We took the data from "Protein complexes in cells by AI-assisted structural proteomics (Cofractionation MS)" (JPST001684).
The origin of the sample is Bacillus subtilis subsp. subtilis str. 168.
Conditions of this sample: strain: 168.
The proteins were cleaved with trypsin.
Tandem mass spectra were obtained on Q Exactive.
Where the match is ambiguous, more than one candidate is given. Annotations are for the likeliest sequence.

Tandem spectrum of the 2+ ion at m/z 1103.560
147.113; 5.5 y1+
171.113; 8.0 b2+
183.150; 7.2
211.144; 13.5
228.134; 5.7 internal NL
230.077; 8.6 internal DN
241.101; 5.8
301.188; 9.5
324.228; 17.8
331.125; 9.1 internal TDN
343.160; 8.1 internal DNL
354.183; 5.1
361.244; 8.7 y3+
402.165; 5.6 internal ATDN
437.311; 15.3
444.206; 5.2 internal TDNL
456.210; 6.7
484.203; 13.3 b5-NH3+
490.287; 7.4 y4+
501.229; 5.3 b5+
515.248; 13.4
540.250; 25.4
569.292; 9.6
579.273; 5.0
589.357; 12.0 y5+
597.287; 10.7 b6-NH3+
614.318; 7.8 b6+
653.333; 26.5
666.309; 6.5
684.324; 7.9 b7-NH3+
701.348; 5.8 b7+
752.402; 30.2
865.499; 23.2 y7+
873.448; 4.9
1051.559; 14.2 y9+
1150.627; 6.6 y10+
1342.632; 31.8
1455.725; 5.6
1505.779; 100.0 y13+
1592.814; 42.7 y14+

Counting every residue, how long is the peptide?
A total of 20 residues.

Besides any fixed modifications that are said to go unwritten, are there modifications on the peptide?
No, there is none to report.

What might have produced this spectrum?
  VATDNLSPEEVADYIVETLK | 99%

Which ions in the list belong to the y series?
y1, y3, y4, y5, y7, y9, y10, y13 and y14.

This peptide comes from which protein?
Shikimate kinase (aroK, P37944), residues 158 to 177.

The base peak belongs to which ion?
m/z 1505.779, ion y13+, the last 13 residues (PEEVADYIVETLK), charge 1+.

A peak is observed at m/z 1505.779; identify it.
The ion observed at m/z 1505.779 is y13+. It represents the last 13 residues (PEEVADYIVETLK), charge 1+.